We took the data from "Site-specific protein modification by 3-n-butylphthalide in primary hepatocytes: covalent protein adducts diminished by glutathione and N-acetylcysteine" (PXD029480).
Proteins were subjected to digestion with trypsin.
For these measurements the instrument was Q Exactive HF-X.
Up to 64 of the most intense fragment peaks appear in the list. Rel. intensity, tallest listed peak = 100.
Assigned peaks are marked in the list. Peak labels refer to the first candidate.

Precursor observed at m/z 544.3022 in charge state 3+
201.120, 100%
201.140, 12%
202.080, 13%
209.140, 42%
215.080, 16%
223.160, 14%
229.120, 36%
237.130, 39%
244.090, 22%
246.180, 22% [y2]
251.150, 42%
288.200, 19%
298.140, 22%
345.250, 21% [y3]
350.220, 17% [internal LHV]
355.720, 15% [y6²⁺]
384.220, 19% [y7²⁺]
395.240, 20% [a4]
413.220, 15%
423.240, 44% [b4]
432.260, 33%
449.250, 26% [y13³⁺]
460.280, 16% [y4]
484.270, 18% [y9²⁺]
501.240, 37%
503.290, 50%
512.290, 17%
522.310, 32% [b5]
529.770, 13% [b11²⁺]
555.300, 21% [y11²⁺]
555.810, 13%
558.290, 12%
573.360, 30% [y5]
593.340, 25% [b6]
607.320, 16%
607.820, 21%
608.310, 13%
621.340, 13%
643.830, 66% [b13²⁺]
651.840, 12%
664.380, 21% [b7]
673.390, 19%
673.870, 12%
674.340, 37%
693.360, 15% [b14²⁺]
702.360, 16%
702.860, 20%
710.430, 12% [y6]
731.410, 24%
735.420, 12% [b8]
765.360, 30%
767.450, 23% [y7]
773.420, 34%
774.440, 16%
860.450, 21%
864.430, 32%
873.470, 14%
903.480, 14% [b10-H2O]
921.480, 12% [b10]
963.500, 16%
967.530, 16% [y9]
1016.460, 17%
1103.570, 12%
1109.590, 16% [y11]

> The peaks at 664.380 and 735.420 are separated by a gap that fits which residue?
The observed gap, 71.040, agrees with the residue mass of alanine (A), 71.037.

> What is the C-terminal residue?
That is lysine (K).

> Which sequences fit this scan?
TALHVAAAEGHIDVVK (high)